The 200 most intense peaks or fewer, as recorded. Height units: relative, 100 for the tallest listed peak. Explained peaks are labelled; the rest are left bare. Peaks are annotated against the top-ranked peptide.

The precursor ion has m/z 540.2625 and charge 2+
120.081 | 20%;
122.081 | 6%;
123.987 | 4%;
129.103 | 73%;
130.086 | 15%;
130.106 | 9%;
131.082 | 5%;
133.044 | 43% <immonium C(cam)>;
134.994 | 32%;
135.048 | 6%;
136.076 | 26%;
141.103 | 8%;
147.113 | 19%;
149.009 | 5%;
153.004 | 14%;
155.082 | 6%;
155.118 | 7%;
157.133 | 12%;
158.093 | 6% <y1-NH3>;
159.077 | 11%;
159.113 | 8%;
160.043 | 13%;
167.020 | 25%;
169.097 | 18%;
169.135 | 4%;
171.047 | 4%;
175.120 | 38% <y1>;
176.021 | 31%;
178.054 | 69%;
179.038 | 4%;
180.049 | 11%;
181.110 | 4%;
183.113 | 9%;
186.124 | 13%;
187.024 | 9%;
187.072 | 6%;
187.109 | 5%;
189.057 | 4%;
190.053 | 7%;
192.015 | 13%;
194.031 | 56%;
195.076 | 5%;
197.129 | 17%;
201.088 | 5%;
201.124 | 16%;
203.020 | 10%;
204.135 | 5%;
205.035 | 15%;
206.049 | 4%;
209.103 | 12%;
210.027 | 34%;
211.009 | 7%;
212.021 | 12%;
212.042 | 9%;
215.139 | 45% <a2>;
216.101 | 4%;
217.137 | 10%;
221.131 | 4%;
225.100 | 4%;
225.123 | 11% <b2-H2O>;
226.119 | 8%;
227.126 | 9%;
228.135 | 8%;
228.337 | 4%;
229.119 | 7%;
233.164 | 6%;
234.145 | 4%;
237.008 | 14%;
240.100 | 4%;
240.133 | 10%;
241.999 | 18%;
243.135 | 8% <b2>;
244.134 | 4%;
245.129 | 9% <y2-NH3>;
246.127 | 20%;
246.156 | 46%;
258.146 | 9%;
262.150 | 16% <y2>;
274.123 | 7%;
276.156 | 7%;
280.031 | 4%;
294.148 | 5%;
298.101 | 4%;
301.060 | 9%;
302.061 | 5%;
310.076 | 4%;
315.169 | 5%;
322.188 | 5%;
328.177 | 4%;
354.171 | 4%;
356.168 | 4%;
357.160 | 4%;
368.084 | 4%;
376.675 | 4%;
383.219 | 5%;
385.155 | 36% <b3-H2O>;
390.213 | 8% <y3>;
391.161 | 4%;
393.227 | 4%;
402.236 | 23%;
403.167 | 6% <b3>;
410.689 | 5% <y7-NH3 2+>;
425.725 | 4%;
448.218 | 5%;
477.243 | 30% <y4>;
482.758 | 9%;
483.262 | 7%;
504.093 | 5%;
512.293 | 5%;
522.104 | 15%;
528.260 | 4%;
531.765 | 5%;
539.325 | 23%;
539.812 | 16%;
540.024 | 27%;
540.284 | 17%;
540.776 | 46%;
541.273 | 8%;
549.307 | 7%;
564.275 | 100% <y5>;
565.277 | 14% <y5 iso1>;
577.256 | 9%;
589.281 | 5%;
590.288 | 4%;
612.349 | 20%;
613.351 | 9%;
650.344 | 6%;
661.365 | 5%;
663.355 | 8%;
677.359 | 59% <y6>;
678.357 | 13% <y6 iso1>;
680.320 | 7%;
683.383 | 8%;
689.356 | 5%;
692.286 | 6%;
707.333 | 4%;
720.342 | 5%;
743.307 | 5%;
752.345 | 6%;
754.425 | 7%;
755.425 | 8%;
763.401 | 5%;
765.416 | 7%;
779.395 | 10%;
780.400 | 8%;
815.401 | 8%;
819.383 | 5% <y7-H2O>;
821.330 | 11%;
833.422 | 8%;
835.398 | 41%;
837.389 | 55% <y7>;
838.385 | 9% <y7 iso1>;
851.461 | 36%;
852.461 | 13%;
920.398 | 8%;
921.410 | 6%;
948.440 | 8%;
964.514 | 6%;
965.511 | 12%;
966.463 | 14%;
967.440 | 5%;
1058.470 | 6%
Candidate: ELC(cam)LSSQSR (firm)
Modified residues: carbamidomethylation on C3 | Calculated monoisotopic mass: 1078.5077 Da | Explained intensity: 24% | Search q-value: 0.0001 | Observed mass: 1078.510 Da | Order not shown by the fragments: E1-L2

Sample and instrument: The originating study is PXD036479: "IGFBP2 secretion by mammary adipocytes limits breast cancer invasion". Organism(s): Homo sapiens. The sample: material: conditioned medium; extract: GFP-trap immunoprecipitation after DTBP cross-linking. Digestion protease: trypsin. The fragmentation method was HCD, and the measurements were made on Q Exactive HF.